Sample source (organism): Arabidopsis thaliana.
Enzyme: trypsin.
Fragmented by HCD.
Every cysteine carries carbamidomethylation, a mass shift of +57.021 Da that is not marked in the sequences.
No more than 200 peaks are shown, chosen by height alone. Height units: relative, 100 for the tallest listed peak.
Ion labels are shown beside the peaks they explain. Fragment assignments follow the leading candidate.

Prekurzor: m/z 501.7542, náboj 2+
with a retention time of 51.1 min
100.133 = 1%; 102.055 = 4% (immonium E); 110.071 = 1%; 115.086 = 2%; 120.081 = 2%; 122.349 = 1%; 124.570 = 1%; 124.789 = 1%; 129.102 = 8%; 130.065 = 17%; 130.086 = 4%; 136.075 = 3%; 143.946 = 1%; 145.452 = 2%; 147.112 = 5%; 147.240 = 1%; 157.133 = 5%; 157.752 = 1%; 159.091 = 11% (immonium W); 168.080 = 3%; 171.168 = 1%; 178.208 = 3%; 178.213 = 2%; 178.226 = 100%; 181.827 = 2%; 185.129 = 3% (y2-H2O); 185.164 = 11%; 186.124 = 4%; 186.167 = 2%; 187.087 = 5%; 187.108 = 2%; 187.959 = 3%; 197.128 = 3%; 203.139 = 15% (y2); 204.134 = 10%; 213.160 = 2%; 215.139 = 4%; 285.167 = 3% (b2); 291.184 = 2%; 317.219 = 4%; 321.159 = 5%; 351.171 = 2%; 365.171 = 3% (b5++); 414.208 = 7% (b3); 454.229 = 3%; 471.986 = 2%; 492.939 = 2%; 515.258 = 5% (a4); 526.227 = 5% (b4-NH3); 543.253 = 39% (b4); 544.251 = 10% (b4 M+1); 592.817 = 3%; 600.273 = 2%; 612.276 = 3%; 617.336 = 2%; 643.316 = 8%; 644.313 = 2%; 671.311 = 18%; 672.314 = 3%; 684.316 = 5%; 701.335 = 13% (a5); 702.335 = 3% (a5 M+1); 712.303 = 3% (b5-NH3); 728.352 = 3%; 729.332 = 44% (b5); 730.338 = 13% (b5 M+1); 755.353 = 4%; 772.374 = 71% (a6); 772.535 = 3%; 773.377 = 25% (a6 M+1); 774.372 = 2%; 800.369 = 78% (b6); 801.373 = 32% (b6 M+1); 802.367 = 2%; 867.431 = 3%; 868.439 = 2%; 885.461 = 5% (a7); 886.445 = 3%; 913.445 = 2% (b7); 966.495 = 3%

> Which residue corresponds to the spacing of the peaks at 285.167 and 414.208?
For a gap of 129.041, the match is glutamate (E), with residue mass 129.043.

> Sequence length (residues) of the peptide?
Number of residues: 8.

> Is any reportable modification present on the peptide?
No, none to report.

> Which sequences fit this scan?
RQEEWALA, near certain, 99%

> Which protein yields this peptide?
Large ribosomal subunit protein uL30x (RPL7C, P60039), residues 18 to 25; number of other genes with the same peptide: 1.

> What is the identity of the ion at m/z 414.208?
The signal at m/z 414.208 is annotated b3: the first 3 residues (RQE), charge 1+.

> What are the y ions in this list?
y2.

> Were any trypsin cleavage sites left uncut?
1 missed, following R1.